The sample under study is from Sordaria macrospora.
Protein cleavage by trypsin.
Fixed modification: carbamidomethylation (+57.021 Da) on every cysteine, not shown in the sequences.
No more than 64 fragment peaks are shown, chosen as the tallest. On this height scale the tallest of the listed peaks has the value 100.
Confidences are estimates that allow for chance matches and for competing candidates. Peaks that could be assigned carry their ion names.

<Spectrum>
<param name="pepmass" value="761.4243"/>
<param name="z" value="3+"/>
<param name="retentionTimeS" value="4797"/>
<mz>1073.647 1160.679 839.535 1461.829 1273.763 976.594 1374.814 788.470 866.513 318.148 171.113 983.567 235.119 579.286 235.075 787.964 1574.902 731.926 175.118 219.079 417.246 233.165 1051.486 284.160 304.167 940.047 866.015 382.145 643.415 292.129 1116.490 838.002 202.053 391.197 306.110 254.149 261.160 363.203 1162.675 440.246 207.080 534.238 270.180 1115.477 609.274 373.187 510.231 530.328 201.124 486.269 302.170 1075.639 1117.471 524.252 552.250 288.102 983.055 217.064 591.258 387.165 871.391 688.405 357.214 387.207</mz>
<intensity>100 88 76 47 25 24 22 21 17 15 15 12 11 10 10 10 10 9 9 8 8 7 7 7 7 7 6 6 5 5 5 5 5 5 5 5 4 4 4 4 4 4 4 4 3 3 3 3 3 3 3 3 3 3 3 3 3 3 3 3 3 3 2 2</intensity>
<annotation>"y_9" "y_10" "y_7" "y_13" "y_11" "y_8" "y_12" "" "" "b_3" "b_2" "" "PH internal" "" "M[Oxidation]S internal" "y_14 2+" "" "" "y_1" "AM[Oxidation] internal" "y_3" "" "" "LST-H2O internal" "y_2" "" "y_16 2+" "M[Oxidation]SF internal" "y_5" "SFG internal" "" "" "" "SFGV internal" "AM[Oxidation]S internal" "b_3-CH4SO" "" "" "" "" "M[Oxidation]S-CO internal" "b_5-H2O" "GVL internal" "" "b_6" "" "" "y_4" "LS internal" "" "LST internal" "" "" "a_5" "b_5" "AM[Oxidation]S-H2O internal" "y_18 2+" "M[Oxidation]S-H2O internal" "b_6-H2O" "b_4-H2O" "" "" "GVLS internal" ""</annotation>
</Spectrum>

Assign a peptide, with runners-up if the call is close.
VAM[Oxidation]SFGVLSTISPHPVLILER, probability 0.99

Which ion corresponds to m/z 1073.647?
The peak at m/z 1073.647 is y_9: the last 9 residues (PHPVLILER), charge 1+.

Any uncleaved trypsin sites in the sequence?
No missed sites.